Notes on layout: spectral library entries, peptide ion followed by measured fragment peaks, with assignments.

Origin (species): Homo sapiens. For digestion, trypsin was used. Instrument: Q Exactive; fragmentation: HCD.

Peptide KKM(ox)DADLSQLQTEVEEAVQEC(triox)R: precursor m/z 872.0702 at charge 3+
101.071 30 Imm-Q
110.071 14
120.081 19
129.102 65 b2 2+
133.043 17
136.076 30
147.113 16
175.119 89 y1
185.165 15
201.123 15 LS internal
216.098 20 SQ internal
240.134 18
242.150 17 QL internal
260.197 28
261.156 28
326.113 60 y2
345.140 18
362.203 38
416.178 17
437.145 68 y3-H2O
455.155 24 y3
461.735 14
475.287 21
511.292 16
517.252 30 b9 2+
565.203 64 y4-H2O
566.186 100 y4-NH3
573.795 18 b10 2+
582.307 15
583.214 83 y4
584.828 15
616.365 14
637.824 22 b11 2+
682.281 64 y5
688.350 14 b12 2+
705.324 19 b6
743.861 15 b13-H2O 2+
744.362 18 b13-NH3 2+
748.935 14
752.866 28 b13 2+
753.311 42
757.445 91
818.406 26 b7
864.352 20 y7-H2O
882.357 14 y7
894.480 23
905.441 15 b8
919.532 17
930.002 26
939.012 18
942.555 15
993.394 20 y8-H2O
1021.583 17
1033.496 24 b9
1050.547 42
1100.077 24
1110.469 25 y9
1135.597 18
1144.630 15
1146.583 26 b10
1168.640 15
1267.720 18
1340.562 19 y11
1380.805 14
How sure: fairly high

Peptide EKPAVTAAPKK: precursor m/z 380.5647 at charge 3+
102.055 6 a1
115.087 5
129.102 100 y1-H2O
130.086 7 y1-NH3
141.102 20
143.118 4
145.097 9 TA-CO internal
147.113 11 y1
169.097 40 b3-H2O 2+
173.092 7 TA internal
175.119 5
186.124 4
186.634 4 y3 2+
222.124 8
222.152 4 y4 2+
226.155 46 KP internal
240.134 24 b2-H2O
240.152 4
244.166 6
252.109 4
258.145 8 b2
266.150 10
268.165 15 PAV internal
275.208 9 y2
294.181 3
297.192 6 KPA internal
304.673 5 b6-H2O 2+
308.195 5 y6 2+
311.171 3
319.172 9
325.187 3
329.181 5
339.203 5
345.220 6
351.204 3
354.250 6 y3-H2O
357.213 5
369.213 5 PAVT internal
372.260 64 y3
391.234 5
408.224 24 b4-H2O
416.297 3
424.268 4
425.288 3 y4-H2O
426.234 9 b4
432.769 3 y9-H2O 2+
440.250 5 PAVTA internal
441.774 12 y9 2+
443.297 27 y4
448.215 7
475.241 3
479.298 4
507.292 14 b5-H2O
514.334 31 y5
525.303 7 b5
544.263 3
589.349 3
590.327 5
608.339 6 b6-H2O
615.381 36 y6
646.356 5
679.377 3 b7-H2O
714.449 15 y7
785.486 14 y8
How sure: high